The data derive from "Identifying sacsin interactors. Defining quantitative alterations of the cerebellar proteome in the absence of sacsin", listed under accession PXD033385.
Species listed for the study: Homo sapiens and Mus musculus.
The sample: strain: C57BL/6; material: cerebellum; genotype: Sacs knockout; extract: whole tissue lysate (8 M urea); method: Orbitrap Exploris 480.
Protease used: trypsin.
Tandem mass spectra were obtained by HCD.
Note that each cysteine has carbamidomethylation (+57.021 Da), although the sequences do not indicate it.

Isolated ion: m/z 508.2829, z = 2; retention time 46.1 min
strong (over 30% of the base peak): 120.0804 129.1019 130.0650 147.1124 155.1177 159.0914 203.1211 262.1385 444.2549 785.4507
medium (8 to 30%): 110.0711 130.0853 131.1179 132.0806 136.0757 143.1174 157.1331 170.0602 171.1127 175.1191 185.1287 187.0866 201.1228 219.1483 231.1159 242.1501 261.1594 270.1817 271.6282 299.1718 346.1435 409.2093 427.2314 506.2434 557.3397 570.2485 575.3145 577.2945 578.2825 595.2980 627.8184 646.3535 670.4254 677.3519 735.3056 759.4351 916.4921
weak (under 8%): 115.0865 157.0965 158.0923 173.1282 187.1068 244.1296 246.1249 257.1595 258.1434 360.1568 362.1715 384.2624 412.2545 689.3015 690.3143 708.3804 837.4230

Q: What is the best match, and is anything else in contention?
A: VMDLLPTAR (prob. 99%)

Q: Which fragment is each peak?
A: 158.09 y1-NH3, 175.12 y1, 203.12 a2, 231.12 b2, 346.14 b3, 360.16 int MDL, 427.23 y4-NH3, 444.25 y4, 557.34 y5, 670.43 y6, 785.45 y7, 916.49 y8